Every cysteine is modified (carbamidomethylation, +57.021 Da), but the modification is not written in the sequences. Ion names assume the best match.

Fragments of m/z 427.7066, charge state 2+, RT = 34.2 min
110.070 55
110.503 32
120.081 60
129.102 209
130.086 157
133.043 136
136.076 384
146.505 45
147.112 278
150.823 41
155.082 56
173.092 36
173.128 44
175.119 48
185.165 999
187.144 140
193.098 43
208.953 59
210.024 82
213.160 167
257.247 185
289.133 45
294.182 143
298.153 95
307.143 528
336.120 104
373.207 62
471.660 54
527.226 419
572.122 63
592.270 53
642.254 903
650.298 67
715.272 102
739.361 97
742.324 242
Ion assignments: 147.112 (y1 +K), 307.143 (y2 +C), 527.226 (y4 +GY), 642.254 (y5 +D), 213.160 (b2 +LV), 129.102 (y1-H2O), 130.086 (y1-NH3), 289.133 (y2-H2O), 185.165 (a2), 336.120 (internal-DGY), 133.043 (imm C(cam)), 136.076 (imm Y)
Ranked matches:
1. LVDGYCK (prob. 0.95)
Formula: C37H59N9O12S
Precursor error: -2.0 ppm
Matched intensity: 69%
Bond coverage: 4 of 6
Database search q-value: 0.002
Neutral mass: 853.399 Da
Stretches of unproven order: L1-V2, G4-Y5

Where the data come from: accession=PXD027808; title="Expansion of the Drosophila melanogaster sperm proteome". The sample was obtained from Drosophila melanogaster. Experimental condition: strain: w1118; material: sperm from seminal vesicles; time: 7 days old; medium: cornmeal medium. The digestion used trypsin. Instrument for these spectra: Q Exactive.